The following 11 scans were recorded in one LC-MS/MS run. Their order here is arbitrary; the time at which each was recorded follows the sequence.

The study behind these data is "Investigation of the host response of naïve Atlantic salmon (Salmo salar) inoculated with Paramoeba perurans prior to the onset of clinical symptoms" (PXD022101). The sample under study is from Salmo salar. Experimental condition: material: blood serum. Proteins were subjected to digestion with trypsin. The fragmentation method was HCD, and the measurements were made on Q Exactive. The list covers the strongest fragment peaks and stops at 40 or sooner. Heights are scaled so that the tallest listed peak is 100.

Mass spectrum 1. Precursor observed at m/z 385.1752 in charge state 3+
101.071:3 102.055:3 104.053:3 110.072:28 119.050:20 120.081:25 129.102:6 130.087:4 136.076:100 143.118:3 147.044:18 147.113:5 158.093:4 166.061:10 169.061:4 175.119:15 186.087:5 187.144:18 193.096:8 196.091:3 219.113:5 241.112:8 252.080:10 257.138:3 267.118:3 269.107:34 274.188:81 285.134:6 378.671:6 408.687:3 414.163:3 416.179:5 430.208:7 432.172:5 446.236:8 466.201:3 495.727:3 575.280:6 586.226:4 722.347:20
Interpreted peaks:
  175.119 y1 +R
  274.188 y2 +V
  446.236 y4 +GD
  575.280 y5 +E
  722.347 y6 +F
  430.208 y7++ +H
  495.727 y8++ +M
  432.172 b3 +YMH
  158.093 y1-NH3
  414.163 b3-H2O
  267.118 a2
  241.112 internal MH-CO
  257.138 internal HF-CO
  269.107 internal MH
  285.134 internal HF
  416.179 internal MHF
  102.055 Imm-E
  104.053 Imm-M
  110.072 Imm-H
  120.081 Imm-F
  136.076 Imm-Y
Peptide: YMHFEGDVR
Match confidence: high, 99%
Eluted at 21.1 min

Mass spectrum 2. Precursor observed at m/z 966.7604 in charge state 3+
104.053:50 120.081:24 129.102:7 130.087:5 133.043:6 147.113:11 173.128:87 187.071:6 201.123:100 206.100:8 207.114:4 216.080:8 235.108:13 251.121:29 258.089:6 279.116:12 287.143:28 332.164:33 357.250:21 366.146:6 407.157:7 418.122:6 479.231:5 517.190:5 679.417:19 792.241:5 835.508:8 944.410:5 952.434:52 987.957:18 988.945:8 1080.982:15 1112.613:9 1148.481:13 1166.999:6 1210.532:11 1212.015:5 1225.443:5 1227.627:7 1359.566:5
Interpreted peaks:
  147.113 y1 +K
  357.250 y3 +PL
  679.417 y6 +PPQ
  835.508 y7 +R
  1112.613 y9 +NY
  1227.627 y10 +D
  952.434 y15++
  987.957 y16++ +A
  1080.982 y18++ +GE
  1166.999 y20++ +GD
  1210.532 y21++ +S
  201.123 b2 +SL
  332.164 b3 +M
  479.231 b4 +F
  129.102 y1-H2O
  130.087 y1-NH3
  173.128 a2
  187.071 internal GE
  207.114 internal FS-CO
  235.108 internal FS
  251.121 internal MF-CO
  258.089 internal PC[+57.0215]
  279.116 internal MF
  366.146 internal MFS
  407.157 internal FSGD
  418.122 internal PC[+57.0215]C[+57.0215]
  104.053 Imm-M
  120.081 Imm-F
  133.043 Imm-C(cam)
Peptide: SLMFSGDGEAPC[+57.0215]C[+57.0215]MQDNYRPPQPLK
Match confidence: high, 99%
Eluted at 36.9 min

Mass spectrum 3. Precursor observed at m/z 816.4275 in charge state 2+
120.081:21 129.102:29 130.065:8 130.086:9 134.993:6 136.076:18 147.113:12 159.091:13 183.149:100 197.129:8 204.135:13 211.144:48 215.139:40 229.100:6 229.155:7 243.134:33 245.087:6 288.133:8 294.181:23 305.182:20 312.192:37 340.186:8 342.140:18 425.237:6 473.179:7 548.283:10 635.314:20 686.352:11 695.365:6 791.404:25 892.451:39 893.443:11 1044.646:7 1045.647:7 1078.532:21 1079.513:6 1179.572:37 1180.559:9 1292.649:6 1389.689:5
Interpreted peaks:
  147.113 y1 +K
  204.135 y2 +G
  305.182 y3 +T
  548.283 y5 +GW
  635.314 y6 +S
  791.404 y8 +GV
  892.451 y9 +T
  1078.532 y10 +W
  1179.572 y11 +T
  695.365 y13++ +PI
  243.134 b2 +IE
  340.186 b3 +P
  129.102 y1-H2O
  130.086 y1-NH3
  686.352 y13-H2O++
  215.139 a2
  312.192 a3
  183.149 internal PI-CO
  211.144 internal PI
  288.133 internal TW
  159.091 Imm-W
Peptide: IEPITWTGVSGWTGK
Match confidence: high, 99%
Eluted at 45.0 min

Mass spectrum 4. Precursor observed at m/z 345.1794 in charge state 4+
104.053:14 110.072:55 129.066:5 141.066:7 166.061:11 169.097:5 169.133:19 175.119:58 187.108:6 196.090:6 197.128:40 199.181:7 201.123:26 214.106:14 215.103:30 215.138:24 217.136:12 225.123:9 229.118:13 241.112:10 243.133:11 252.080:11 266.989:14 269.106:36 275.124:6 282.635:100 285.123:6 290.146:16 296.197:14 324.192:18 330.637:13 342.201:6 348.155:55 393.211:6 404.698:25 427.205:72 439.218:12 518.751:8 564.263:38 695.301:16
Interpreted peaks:
  175.119 y1 +R
  290.146 y2 +D
  427.205 y3 +H
  214.106 y3++
  564.263 y4 +H
  282.635 y4++
  695.301 y5 +M
  348.155 y5++
  404.698 y6++ +L
  518.751 y8++ +DL
  243.133 b2 +EL
  342.201 b3 +V
  225.123 b2-H2O
  324.192 b3-H2O
  439.218 b4-H2O
  215.138 a2
  187.108 internal VD-CO
  201.123 internal DL-CO
  215.103 internal VD
  229.118 internal DL
  241.112 internal MH-CO
  269.106 internal MH
  275.124 internal HH
  104.053 Imm-M
  110.072 Imm-H
Peptide: ELVDLLMHHDR
Match confidence: high, 99%
Eluted at 37.2 min

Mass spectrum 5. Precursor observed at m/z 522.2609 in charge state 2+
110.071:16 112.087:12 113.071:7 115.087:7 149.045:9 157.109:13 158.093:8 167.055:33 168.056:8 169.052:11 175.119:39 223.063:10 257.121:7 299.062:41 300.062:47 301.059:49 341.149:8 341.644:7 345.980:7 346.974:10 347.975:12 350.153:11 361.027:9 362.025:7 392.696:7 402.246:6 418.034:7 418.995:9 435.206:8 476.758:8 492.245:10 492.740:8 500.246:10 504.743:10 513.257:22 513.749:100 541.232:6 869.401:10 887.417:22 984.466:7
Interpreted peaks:
  175.119 y1 +R
  402.246 y4 +GLG
  887.417 y8
  541.232 b4
  350.153 b6++ +TG
  869.401 b8 +LG
  435.206 b8++
  157.109 y1-H2O
  158.093 y1-NH3
  341.149 b6-H2O++
  513.257 p-H2O++
  513.749 p-NH3++
  110.071 Imm-H
  112.087 Imm-R-NH3
Peptide: RSC[+57.0215]HTGLGR
Match confidence: high, 99%
Eluted at 2.9 min

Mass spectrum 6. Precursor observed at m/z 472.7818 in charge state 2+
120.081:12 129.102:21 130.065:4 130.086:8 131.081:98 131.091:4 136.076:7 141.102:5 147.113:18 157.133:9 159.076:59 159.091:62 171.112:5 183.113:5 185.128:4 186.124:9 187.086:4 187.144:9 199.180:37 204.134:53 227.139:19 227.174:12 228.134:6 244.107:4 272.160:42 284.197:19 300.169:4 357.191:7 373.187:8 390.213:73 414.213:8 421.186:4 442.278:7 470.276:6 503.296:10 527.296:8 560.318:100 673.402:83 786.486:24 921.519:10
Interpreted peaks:
  147.113 y1 +K
  204.134 y2 +G
  390.213 y3 +W
  503.296 y4 +L
  560.318 y5 +G
  673.402 y6 +L
  786.486 y7 +I
  159.076 b2 +SA
  272.160 b3 +I
  129.102 y1-H2O
  130.086 y1-NH3
  186.124 y2-H2O
  373.187 y3-NH3
  131.081 a2
  157.133 internal AI-CO
  171.112 internal LG
  185.128 internal AI
  199.180 internal IL-CO
  227.174 internal IL
  244.107 internal WG
  284.197 internal ILG
  300.169 internal LW
  357.191 internal GLW
  414.213 internal GLWG
  470.276 internal LGLW
  159.091 Imm-W
Peptide: SAILGLWGK
Match confidence: high, 99%
Eluted at 40.7 min

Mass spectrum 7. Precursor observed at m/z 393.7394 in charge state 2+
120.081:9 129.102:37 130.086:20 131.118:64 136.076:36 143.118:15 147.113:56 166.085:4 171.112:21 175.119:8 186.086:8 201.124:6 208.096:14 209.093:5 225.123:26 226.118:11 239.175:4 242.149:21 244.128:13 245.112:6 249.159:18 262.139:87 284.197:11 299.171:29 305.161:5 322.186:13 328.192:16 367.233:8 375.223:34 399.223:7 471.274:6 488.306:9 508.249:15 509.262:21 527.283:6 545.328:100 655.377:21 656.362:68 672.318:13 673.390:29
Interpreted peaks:
  147.113 y1 +K
  262.139 y2 +D
  375.223 y3 +L
  488.306 y4 +L
  545.328 y5 +G
  673.390 y6 +Q
  242.149 b2 +IQ
  299.171 b3 +G
  129.102 y1-H2O
  130.086 y1-NH3
  244.128 y2-H2O
  245.112 y2-NH3
  655.377 y6-H2O
  656.362 y6-NH3
  328.192 y6-H2O++
  225.123 b2-NH3
  143.118 internal GL-CO
  171.112 internal GL
  186.086 internal QG
  284.197 internal GLL
  399.223 internal GLLD
Peptide: IQGLLDK
Match confidence: high, 99%
Eluted at 21.7 min

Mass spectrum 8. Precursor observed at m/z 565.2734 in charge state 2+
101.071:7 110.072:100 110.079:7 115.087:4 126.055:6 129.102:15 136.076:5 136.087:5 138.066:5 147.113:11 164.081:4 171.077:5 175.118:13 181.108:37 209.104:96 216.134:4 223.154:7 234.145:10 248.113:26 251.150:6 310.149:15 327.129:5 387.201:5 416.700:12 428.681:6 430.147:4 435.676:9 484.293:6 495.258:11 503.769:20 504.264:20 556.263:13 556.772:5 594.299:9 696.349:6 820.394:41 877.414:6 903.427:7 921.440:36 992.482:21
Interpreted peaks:
  175.118 y1 +R
  594.299 y4 +QYQ
  820.394 y6 +PE
  921.440 y7 +T
  992.482 y8 +A
  209.104 b2 +HA
  310.149 b3 +T
  903.427 y7-H2O
  181.108 a2
  556.263 p-H2O++
  101.071 Imm-Q
  110.072 Imm-H
  136.076 Imm-Y
Peptide: HATPEQYQR
Match confidence: high, 99%
Eluted at 8.7 min

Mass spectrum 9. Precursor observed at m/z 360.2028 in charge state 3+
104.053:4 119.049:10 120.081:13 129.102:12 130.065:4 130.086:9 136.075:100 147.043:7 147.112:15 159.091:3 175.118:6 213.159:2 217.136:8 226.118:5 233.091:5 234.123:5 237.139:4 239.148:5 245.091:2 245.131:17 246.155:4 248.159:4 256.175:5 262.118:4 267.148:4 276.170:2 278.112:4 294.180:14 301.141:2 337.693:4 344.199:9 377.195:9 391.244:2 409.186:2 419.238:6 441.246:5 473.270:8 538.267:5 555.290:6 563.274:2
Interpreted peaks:
  147.112 y1 +K
  248.159 y2 +T
  473.270 y4 +PQ
  237.139 y4++
  245.131 b2 +ML
  344.199 b3 +V
  129.102 y1-H2O
  130.086 y1-NH3
  217.136 a2
  213.159 internal LV
  226.118 internal PQ
  104.053 Imm-M
  136.075 Imm-Y
Peptide: MLVVYPQTK
Match confidence: fairly high, 95%
Eluted at 27.9 min

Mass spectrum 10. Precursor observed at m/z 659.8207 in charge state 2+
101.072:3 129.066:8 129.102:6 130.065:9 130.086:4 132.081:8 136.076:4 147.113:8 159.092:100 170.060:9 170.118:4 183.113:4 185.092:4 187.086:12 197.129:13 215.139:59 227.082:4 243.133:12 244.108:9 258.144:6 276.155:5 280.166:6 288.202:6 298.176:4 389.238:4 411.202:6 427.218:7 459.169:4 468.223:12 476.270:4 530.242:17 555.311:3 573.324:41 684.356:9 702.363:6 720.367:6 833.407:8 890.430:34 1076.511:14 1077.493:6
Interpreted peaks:
  147.113 y1 +K
  276.155 y2 +E
  389.238 y3 +L
  476.270 y4 +S
  573.324 y5 +P
  702.363 y6 +E
  833.407 y7 +M
  890.430 y8 +G
  1076.511 y9 +W
  243.133 b2 +EI
  129.102 y1-H2O
  130.086 y1-NH3
  258.144 y2-H2O
  555.311 y5-H2O
  684.356 y6-H2O
  530.242 y9-NH3++
  411.202 b3-H2O
  468.223 b4-H2O
  215.139 a2
  185.092 internal PS
  244.108 internal WG
  280.166 internal PSL-H2O
  298.176 internal PSL
  427.218 internal EPSL
  159.092 Imm-W
Peptide: EIWGMEPSLEK
Match confidence: high, 99%
Eluted at 37.5 min

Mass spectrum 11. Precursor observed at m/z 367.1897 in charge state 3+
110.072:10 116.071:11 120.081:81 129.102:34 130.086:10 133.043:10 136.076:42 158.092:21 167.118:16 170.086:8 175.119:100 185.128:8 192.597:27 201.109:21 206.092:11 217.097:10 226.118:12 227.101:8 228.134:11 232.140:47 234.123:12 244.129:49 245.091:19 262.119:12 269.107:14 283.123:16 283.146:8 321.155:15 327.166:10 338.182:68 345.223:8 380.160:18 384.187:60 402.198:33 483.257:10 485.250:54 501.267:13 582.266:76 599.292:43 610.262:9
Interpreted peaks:
  175.119 y1 +R
  338.182 y2 +Y
  485.250 y3 +F
  599.292 y4 +N
  244.129 b2 +KD
  402.198 b4 +GT
  501.267 b5 +V
  158.092 y1-NH3
  321.155 y2-NH3
  582.266 y4-NH3
  226.118 b2-H2O
  227.101 b2-NH3
  384.187 b4-H2O
  192.597 b4-H2O++
  483.257 b5-H2O
  234.123 internal NF-CO
  262.119 internal NF
  120.081 Imm-F
  136.076 Imm-Y
Peptide: KDGTVNFYR
Match confidence: high, 99%
Eluted at 17.5 min